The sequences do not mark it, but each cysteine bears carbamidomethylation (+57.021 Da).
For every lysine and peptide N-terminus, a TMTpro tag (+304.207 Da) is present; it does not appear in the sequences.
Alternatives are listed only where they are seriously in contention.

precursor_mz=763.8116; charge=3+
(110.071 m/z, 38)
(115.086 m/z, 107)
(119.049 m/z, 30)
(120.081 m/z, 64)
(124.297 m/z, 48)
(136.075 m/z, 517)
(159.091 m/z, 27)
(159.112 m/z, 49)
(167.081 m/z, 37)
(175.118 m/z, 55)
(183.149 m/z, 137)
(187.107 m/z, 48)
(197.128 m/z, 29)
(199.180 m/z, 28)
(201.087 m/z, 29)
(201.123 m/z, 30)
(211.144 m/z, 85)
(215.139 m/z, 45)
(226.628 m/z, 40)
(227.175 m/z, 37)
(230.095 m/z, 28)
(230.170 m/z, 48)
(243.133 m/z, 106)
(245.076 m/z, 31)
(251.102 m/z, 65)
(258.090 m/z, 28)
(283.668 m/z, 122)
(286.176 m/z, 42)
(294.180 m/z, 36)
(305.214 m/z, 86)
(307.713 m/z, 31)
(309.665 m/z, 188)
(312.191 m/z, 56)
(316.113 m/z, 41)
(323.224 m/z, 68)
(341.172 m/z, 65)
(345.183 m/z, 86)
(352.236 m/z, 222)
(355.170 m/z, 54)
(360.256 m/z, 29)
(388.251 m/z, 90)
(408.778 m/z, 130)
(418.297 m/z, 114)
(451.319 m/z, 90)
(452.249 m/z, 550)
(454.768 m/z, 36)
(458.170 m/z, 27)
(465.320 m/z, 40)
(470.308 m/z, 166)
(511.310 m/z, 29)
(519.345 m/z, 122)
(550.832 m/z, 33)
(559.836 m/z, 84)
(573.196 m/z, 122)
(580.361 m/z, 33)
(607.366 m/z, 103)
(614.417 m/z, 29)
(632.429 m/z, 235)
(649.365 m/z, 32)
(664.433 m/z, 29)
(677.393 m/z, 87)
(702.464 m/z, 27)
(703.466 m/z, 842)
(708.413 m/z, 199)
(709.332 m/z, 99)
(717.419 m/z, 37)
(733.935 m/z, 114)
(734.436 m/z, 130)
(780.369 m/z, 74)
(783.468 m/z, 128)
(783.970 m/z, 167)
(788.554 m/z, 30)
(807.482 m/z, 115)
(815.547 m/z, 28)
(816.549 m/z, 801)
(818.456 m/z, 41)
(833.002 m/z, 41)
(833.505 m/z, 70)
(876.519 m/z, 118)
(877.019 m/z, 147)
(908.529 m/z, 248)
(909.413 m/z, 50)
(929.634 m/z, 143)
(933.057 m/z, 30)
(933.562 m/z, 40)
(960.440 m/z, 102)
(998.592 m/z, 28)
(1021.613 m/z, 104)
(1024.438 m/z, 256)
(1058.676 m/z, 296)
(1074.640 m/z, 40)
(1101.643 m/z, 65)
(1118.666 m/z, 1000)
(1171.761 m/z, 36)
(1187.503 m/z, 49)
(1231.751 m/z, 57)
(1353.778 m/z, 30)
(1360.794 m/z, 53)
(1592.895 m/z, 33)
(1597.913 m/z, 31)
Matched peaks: 110.071 immonium H, 175.118 y1, 183.149 int(IP-CO), 197.128 int(PV), 199.180 int(LL-CO), 201.123 int(TV), 211.144 int(IP), 215.139 int(TI), 227.175 int(LL), 243.133 int(LE), 286.176 int(TIA), 294.180 int(PLT-H2O), 305.214 intact tag, 312.191 int(PLT), 418.297 b1, 454.768 y8²⁺, 470.308 y4, 511.310 y9²⁺, 519.345 b2, 550.832 y10-H2O²⁺, 559.836 y10²⁺, 607.366 y5, 614.417 b3-H2O, 632.429 b3, 649.365 int(PLTVTH), 703.466 b4, 708.413 y6, 788.554 a5, 807.482 y7, 816.549 b5, 908.529 y8, 929.634 b6, 1021.613 y9, 1058.676 b7, 1101.643 y10-NH3, 1118.666 y10, 1171.761 b8, 1231.751 y11, 1360.794 y12
Interpretation: ITIALLEIPLTVTHPVVR, 0.99
Mods: only the fixed ones
Formula: C101[13C]7H186N24[15N]2O27
Intensity explained: 53%
Backbone bonds with an ion: 15 of 17
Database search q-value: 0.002
Neutral mass: 2288.413 Da
Specificity: one end was not made by the enzyme

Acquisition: Sample: Homo sapiens. Digestion enzyme: trypsin. Data were collected with HCD fragmentation on Orbitrap Exploris 480.